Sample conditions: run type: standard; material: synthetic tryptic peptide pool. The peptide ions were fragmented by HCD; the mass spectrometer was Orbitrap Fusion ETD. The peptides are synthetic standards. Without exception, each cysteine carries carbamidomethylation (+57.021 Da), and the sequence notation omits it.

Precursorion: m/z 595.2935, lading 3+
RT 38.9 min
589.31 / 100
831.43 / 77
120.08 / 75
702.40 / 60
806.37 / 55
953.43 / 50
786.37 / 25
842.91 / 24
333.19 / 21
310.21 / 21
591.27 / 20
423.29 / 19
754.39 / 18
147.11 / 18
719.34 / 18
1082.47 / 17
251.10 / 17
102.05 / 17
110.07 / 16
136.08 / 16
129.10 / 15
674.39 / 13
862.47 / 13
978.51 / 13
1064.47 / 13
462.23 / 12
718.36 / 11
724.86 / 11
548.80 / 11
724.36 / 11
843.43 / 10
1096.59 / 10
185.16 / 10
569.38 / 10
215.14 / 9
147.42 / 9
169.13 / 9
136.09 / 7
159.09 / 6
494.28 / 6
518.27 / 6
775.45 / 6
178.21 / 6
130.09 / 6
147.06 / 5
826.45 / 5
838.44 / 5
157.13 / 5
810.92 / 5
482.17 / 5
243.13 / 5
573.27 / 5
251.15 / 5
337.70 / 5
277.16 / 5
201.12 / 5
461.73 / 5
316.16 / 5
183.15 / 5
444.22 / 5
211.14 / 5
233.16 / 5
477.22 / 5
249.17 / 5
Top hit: FRDVAIEFSQEEWK
ID confidence: secure
Precursor error: +0.5 ppm | Termini: one end was not made by the enzyme | Residues the ladder does not order: F1-V4
Annotation: [(589.31, "b5"), (831.43, "b7"), (120.08, "Imm-F"), (702.40, "b6"), (806.37, "y6"), (953.43, "y7"), (333.19, "y2"), (591.27, "y4"), (147.11, "y1"), (719.34, "y5"), (1082.47, "y8"), (102.05, "Imm-E"), (129.10, "y1-H2O"), (674.39, "a6"), (978.51, "b8"), (1064.47, "y8-H2O"), (462.23, "y3"), (215.14, "int. IE-CO"), (159.09, "Imm-W"), (518.27, "b4"), (130.09, "y1-NH3"), (243.13, "int. IE"), (573.27, "y4-H2O"), (316.16, "y2-NH3"), (444.22, "y3-H2O"), (477.22, "y7^2")]